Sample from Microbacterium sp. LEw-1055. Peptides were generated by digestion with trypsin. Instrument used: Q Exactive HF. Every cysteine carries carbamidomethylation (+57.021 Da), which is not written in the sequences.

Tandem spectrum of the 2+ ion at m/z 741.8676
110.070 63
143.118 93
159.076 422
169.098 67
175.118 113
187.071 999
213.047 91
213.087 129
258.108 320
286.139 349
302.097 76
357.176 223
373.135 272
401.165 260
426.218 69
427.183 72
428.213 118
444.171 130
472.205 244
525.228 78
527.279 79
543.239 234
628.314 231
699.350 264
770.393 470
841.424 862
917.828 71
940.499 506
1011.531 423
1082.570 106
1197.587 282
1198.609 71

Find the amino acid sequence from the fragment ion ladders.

The precursor's neutral mass is 1481.721 Da, given m/z 741.8676 and charge 2+.

y series (read from the C-terminus; start 19.018, water plus a proton):
y1 175.118: +156.100 = R
y? 426.218: +251.100 = a gap, perhaps H + N
y? 628.314: +202.096 = a gap, perhaps A + M, or T + T
y? 699.350: +71.036 = A
y? 770.393: +71.043 = A
y? 841.424: +71.031 = A
y? 940.499: +99.075 = V
y? 1011.531: +71.032 = A
y? 1082.570: +71.039 = A
y? 1197.587: +115.017 = D
What is left from the last y ion to MH+: 285.14 = a gap, perhaps E + R, or V + W

b ladder as read from the N-terminus, with a proton (1.007) as the base:
b? 187.071: +186.064 = a gap, perhaps W, or A + D, or E + G
b? 286.139: +99.068 = V
b? 401.165: +115.026 = D
b? 472.205: +71.040 = A
b? 543.239: +71.034 = A

That gives <186.064>VDAAVAAA<202.096><251.100>R; these steps do not settle the rest.

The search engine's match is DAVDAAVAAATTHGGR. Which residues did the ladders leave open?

186.064 = DA (calculated 186.064)
202.096 = TT (calculated 202.095)
251.100 = HGG (calculated 251.102)
Calculated mass 1481.722 Da; observed 1481.721 Da.

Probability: 0.99
Annotated peaks: 110.070: Imm-H, 159.076: a2+, 175.118: y1+, 187.071: b2+, 258.108: internal DAA, 286.139: b3+, 357.176: internal AVDA, 401.165: b4+, 426.218: y4+, 472.205: b5+, 525.228: b6-H2O+, 543.239: b6+, 628.314: y6+, 699.350: y7+, 770.393: y8+, 841.424: y9+, 940.499: y10+, 1011.531: y11+, 1082.570: y12+, 1197.587: y13+